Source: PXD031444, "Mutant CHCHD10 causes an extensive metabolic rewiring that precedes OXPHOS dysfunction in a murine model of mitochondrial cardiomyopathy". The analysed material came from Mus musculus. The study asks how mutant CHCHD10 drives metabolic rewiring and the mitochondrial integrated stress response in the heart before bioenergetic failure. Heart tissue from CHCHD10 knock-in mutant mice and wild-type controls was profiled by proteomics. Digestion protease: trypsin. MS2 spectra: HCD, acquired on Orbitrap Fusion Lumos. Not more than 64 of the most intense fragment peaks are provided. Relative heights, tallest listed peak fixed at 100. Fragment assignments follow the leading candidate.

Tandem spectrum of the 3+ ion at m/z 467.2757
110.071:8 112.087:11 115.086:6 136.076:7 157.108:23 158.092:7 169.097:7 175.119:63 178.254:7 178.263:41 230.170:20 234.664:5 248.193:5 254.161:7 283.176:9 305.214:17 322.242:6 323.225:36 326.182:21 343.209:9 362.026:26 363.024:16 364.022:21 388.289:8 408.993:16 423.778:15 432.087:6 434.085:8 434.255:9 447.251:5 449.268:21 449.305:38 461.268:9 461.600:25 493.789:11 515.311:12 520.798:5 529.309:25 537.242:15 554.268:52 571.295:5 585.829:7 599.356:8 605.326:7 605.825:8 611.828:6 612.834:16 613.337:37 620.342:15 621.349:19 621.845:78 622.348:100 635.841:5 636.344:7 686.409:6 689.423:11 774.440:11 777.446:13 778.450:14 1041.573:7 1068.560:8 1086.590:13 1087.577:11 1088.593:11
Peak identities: 175.119 is y1 +R, 343.209 is y3 +PA, 423.778 is y5^2 +K[+304.2071]A, 254.161 is b2 +RP, 554.268 is b5 +QGD, 493.789 is b6^2 +K[+304.2071], 529.309 is b7^2 +A, 157.108 is y1-18, 158.092 is y1-17, 326.182 is y3-17, 537.242 is b5-17, 520.798 is b7-17^2, 461.268 is p-18^3, 461.600 is p-17^3, 112.087 is immonium R-17, 305.214 is tag ion
Proposed sequence: RPQGDK[+304.2071]APAR
Probability: 0.99
Formula: C53[13C]7H103N19[15N]2O17; Calculated monoisotopic mass: 1398.8016 Da; Mass error: +2.6 ppm; Share of listed intensity explained: 29%; Cleavages seen: 5 of 9; Residues the ladder does not order: R1-P2, Q3-D5, P8-A9